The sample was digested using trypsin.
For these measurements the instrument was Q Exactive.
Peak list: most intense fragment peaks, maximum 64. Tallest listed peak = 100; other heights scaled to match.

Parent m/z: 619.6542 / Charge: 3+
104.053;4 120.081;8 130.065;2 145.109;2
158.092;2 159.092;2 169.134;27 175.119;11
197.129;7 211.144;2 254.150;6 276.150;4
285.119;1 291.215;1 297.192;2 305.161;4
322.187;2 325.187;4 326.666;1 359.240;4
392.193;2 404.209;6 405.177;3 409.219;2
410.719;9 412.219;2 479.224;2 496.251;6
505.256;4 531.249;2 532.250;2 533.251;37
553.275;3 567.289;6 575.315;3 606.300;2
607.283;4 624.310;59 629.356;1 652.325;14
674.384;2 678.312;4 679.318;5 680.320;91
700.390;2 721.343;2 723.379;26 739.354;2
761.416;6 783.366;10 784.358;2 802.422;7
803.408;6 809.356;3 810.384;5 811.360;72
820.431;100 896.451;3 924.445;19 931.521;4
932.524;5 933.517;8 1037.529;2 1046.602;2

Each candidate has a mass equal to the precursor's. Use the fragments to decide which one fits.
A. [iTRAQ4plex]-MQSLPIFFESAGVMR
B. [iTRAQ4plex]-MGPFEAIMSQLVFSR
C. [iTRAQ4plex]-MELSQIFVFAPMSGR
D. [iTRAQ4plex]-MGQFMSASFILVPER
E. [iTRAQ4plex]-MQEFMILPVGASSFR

E ([iTRAQ4plex]-MQEFMILPVGASSFR). Ion types: b and y; matched: 3 for A, 3 for B, 2 for C, 2 for D and 18 for E.

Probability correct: 99%
Peak labels: 820.431 -> y8+ | 680.320 -> b4+ | 811.360 -> b5+ | 624.310 -> y6+ | 533.251 -> b3+ | 169.134 -> int. PV-CO | 723.379 -> y7+ | 924.445 -> b6+ | 652.325 -> a4+ | 175.119 -> y1+ | 783.366 -> a5+ | 410.719 -> y8++ | 120.081 -> imm F | 933.517 -> y9+ | 197.129 -> int. PV | 802.422 -> y8-H2O+ | 404.209 -> b2+ | 803.408 -> y8-NH3+ | 567.289 -> y5+ | 254.150 -> int. PVG | 496.251 -> y4+ | 104.053 -> imm M | 276.150 -> b1+ | 305.161 -> y2-NH3+ | 505.256 -> a3+ | 607.283 -> y6-NH3+ | 325.187 -> int. PVGA | 896.451 -> a6+ | 405.177 -> int. QEF | 392.193 -> y3-NH3+ | 158.092 -> y1-NH3+ | 145.109 -> tag ion | 409.219 -> y3+ | 479.224 -> y4-NH3+ | 322.187 -> y2+ | 1037.529 -> b7+ | 211.144 -> int. LP | 412.219 -> int. PVGAS | 606.300 -> y6-H2O+ | 1046.602 -> y10+